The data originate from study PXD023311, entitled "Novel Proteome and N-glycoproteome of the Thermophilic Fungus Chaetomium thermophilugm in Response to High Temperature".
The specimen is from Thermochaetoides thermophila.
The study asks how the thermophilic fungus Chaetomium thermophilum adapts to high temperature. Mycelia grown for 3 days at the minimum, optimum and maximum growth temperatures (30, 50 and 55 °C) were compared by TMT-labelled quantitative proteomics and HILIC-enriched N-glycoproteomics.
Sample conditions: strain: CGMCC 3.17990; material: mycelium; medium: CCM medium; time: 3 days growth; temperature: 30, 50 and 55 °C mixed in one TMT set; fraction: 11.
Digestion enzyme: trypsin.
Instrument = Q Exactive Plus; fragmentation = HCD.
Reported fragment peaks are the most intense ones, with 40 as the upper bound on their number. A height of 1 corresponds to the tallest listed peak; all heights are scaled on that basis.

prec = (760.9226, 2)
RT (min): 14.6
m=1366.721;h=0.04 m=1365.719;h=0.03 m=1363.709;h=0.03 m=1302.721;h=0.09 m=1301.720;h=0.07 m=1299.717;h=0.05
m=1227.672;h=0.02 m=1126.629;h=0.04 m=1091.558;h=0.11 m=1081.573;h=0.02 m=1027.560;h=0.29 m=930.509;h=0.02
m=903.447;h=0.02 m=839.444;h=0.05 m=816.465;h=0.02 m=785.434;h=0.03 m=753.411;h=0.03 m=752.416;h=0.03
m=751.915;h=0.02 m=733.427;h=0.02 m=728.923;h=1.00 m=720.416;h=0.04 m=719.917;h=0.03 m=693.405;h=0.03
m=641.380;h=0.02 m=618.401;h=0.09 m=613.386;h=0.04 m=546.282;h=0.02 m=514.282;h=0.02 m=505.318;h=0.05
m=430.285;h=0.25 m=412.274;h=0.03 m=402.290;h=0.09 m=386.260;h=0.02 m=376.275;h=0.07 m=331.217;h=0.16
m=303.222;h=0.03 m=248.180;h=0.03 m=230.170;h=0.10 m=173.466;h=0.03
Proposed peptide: (+229.16)-TVPNM(+15.99)DIEK(+229.16)
Confidence in the match: 0.99
PTMs: a TMT 6/10/11-plex tag on the N-terminus, oxidation on M5 and a TMT 6/10/11-plex tag on K9
Chemical formula: C60[13C]8H115N13[15N]2O21S
Monoisotopic mass: 1519.8322 Da
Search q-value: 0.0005
Source protein: Glutamate carboxypeptidase-like protein (CTHT_0040340, G0S9Y6)
Location: 428-436
Residues whose order the peaks leave open: P3-N4
Assignments:
  230.17 whole tag
  303.22 a1+
  331.22 b1+
  376.28 y1+
  402.29 a2+
  412.27 b2-H2O+
  430.29 b2+
  505.32 y2+
  514.28 y7-CH4SO++
  546.28 y7++
  613.39 a4+
  618.40 y3+
  641.38 b4+
  728.92 parent-CH4SO++
  733.43 y4+
  751.92 parent-H2O++
  752.42 parent-H2O++ M+1
  816.47 y5-CH4SO+
  839.44 b6-CH4SO+
  903.45 b6+
  930.51 y6-CH4SO+
  1027.56 y7-CH4SO+
  1081.57 b8-CH4SO+
  1091.56 y7+
  1126.63 y8-CH4SO+